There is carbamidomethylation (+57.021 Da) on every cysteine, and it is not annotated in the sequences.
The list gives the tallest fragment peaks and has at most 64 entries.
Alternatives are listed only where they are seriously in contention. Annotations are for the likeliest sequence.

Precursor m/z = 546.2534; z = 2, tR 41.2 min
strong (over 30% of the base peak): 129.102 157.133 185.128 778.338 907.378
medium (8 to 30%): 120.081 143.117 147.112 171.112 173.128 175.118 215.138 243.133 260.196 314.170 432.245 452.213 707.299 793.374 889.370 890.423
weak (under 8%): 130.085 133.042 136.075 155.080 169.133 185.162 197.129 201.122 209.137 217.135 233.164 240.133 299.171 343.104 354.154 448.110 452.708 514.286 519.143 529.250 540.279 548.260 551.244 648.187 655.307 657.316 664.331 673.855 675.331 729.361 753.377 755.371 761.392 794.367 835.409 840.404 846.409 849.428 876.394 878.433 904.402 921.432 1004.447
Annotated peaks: 129.102 (y1-H2O), 130.085 (y1-NH3), 133.042 (imm C(cam)), 147.112 (y1), 157.133 (a2), 185.128 (b2), 215.138 (internal LE-CO), 243.133 (internal LE), 260.196 (y2), 314.170 (b3), 354.154 (y6(2+)), 432.245 (y4), 448.110 (internal CDGD), 707.299 (y6), 778.338 (y7), 889.370 (y8-H2O), 907.378 (y8)
Sequence: ALEACDGDLK
Confidence: 99%
Monoisotopic mass: 1090.4965 Da
Explained intensity: 57%
Backbone bonds with an ion: 6 of 9
Protein match: Elongation factor Ts, mitochondrial (Tsfm, G3HW62)
Residues: 66-75

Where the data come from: Sample origin: Cricetulus griseus. The digesting enzyme was trypsin. MS instrument: Orbitrap Eclipse | fragmentation: HCD.